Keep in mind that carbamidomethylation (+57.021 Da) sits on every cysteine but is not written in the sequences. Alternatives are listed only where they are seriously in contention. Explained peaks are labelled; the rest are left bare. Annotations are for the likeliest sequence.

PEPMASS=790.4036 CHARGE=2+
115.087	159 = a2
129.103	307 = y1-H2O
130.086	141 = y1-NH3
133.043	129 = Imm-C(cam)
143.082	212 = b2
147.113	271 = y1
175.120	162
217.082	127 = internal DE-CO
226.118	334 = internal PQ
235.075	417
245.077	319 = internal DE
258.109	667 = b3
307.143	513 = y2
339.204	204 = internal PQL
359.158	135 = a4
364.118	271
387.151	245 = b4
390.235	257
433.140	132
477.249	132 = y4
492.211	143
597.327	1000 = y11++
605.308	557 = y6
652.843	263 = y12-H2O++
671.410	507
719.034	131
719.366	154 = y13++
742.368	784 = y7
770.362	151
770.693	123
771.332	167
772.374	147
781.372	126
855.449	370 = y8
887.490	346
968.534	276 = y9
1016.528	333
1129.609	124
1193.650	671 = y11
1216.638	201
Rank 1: AADEPQLLHGAGICK
Certainty: 99%
Runners-up: nothing close
Modifications: only the fixed ones | Elemental formula: C67H110N20O22S | Monoisotopic mass: 1578.7824 Da | Precursor neutral mass: 1578.793 Da

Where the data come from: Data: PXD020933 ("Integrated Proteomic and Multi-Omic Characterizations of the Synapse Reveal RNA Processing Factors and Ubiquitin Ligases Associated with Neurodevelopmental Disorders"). Species listed for the study: Homo sapiens and Mus musculus. PSD fractionation (sucrose/Triton/deoxycholate) or antibody immunoprecipitation from cortex lysate; SDS-PAGE, gel slices trypsin-digested, peptides extracted, stage-tip desalting; nanoLC (EASY-nLC1200) on Q Exactive Plus Orbitrap. Sample details: strain: hiPSC-derived induced neurons; material: induced neurons; time: 3 weeks; extract: postsynaptic density fraction. Proteins were cut into peptides with trypsin. Fragmentation was done with HCD.